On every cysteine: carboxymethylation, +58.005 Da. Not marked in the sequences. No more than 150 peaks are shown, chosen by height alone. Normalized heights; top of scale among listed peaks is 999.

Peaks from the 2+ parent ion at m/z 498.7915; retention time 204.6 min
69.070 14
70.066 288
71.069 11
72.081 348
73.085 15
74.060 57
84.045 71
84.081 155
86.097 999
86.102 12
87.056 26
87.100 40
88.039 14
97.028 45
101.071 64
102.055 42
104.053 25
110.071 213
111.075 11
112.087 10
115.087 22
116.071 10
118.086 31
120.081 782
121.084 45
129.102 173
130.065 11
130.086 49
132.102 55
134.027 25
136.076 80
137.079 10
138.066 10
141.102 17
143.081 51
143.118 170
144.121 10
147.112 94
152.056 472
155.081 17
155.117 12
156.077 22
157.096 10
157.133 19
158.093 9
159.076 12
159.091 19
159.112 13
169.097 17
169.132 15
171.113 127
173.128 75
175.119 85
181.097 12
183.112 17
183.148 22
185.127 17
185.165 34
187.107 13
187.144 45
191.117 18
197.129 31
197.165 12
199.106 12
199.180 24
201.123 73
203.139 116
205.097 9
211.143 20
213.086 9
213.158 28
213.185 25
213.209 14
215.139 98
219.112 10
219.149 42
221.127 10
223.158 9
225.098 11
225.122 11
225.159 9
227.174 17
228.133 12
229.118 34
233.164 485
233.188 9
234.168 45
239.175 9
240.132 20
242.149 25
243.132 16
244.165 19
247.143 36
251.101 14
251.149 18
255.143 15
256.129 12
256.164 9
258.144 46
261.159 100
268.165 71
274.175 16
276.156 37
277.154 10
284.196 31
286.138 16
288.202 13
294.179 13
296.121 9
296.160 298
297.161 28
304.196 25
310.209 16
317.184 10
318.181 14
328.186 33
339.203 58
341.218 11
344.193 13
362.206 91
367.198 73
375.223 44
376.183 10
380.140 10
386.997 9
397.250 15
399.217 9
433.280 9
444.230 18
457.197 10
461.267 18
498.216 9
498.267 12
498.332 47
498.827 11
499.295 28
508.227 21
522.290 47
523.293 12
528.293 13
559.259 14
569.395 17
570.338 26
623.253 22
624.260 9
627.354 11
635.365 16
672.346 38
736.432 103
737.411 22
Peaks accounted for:
- y1, 147.11
- y2, 276.16
- y3, 375.22
- y4, 522.29
- b2, 261.16
- b3, 362.21
- y1-H2O, 129.10
- y1-NH3, 130.09
- y2-H2O, 258.14
- b3-H2O, 344.19
- a2, 233.16
- IT-CO internal, 187.14
- IT-H2O internal, 197.13
- VE-CO internal, 201.12
- IT internal, 215.14
- FV-CO internal, 219.15
- VE internal, 229.12
- FV internal, 247.14
- FVE internal, 376.18
- imm(V), 72.08
- imm(T), 74.06
- imm(E-H2O), 84.05
- imm(K-NH3), 84.08
- imm(L/I), 86.10
- imm(E), 102.06
- imm(F), 120.08
- imm(V) isotope, 73.09
- imm(L/I) isotope, 87.10
- imm(F) isotope, 121.08
- a2 isotope, 234.17
- y4 isotope, 523.29
Rank 1: FITLFVEK
Probability: 99%
Runners-up: -
Monoisotopic mass: 995.5692 Da; Precursor error: -0.7 ppm; Matched intensity: 51%; Bonds covered: 6 of 7; Stretches of unproven order: F1-I2

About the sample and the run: Species listed for the study: Callithrix jacchus and Mus musculus. The study tracks how the protein composition of the postsynaptic density changes during brain development in mice (2 to 12 weeks) and common marmosets (0 to 24 months) using label-free proteomics of purified postsynaptic density fractions. This dataset holds a single marmoset brain run, so it supports no within-dataset comparison. Sample conditions: health: normal; time: adult; extract: postsynaptic density fraction. Digestion was done with trypsin. The mass spectrometer used was Q Exactive HF-X, with HCD as the fragmentation method.